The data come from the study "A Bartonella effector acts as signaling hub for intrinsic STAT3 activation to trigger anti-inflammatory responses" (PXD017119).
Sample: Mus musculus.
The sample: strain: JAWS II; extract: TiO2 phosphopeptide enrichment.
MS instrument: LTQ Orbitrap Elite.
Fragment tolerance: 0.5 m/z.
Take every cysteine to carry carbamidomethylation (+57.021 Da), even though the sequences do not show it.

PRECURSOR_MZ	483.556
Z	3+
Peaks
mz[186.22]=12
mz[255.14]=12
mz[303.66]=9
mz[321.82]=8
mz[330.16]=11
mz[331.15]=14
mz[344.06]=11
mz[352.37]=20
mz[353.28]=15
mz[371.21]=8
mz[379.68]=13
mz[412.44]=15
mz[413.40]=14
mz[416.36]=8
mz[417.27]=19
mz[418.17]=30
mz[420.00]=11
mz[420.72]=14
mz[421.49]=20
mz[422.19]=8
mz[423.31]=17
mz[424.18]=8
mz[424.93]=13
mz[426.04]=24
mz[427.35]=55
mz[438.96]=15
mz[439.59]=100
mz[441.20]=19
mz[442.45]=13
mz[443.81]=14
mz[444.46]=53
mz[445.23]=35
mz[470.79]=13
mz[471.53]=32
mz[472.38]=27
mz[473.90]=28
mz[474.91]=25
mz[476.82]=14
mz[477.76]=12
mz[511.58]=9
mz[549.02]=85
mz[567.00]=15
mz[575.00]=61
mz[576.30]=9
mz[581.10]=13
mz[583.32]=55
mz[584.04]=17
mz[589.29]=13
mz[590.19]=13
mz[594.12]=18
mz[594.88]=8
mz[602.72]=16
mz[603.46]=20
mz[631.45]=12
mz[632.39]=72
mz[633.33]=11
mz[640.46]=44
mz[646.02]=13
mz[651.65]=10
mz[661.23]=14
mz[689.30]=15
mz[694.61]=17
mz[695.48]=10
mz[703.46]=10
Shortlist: {"ANS[Phospho]GQAHKDEALK": "very strong, 99%"}
From protein: Angiomotin-like protein 1 (Amotl1, Q9D4H4) | Residues: 251-263 | Taxon: Mus musculus | Measured neutral mass: 1447.646 Da | Residues the ladder does not order: G4-A6, K8-E10, A11-K13
Annotated peaks: [(331.15, "y3"), (703.46, "y6"), (352.37, "y6++"), (420.72, "y7++"), (549.02, "y10++"), (632.39, "y11++"), (689.30, "y12++"), (186.22, "b2"), (583.32, "y11-H3PO4++"), (640.46, "y12-H3PO4++"), (255.14, "b3-H3PO4")]